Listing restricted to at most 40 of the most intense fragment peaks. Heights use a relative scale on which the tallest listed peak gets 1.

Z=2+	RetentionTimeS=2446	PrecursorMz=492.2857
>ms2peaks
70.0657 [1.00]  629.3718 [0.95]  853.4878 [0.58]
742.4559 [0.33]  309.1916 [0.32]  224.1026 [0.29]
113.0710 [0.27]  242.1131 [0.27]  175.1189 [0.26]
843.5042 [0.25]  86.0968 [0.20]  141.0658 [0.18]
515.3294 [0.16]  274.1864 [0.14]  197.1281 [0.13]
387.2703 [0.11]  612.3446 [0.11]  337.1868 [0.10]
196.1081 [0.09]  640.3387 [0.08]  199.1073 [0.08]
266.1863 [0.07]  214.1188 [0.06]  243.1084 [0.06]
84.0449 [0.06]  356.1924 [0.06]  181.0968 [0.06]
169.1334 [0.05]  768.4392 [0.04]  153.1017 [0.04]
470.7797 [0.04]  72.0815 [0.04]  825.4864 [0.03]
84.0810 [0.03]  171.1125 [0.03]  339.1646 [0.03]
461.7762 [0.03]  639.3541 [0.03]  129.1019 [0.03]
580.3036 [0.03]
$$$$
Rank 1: (+43.01)-PTINQLVR [moderate, 80%]; alternatively something unlisted [very weak, 20%]
Measured neutral mass: 982.557 Da
Marked peaks:
175.1189,y1+ +R
274.1864,y2+ +V
387.2703,y3+ +L
515.3294,y4+ +Q
629.3718,y5+ +N
742.4559,y6+ +I
843.5042,y7+ +T
141.0658,b1+ +(+43.01)-P
242.1131,b2+ +T
612.3446,y5-NH3+
825.4864,y7-H2O+
224.1026,b2-H2O+
337.1868,b3-H2O+
113.0710,a1+
214.1188,a2+
243.1084,internal NQ
356.1924,internal INQ
70.0657,immonium P
72.0815,immonium V
84.0449,immonium Q-NH3
86.0968,immonium L/I

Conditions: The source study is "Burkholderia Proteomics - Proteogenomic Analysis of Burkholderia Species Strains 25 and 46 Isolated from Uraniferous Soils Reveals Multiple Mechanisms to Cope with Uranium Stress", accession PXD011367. Sample organism: Burkholderia sp. H5.7(2011). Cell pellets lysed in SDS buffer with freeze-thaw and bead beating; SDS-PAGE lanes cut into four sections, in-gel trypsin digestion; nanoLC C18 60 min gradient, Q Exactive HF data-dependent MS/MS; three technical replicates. The sample: strain: SRS-46; genome: SAMN08567954; material: cells; treatment: uranyl nitrate; dose: 1000 µM uranium; time: 1 day; medium: 4 M medium with 0.04% yeast extract. The proteins had been digested by trypsin.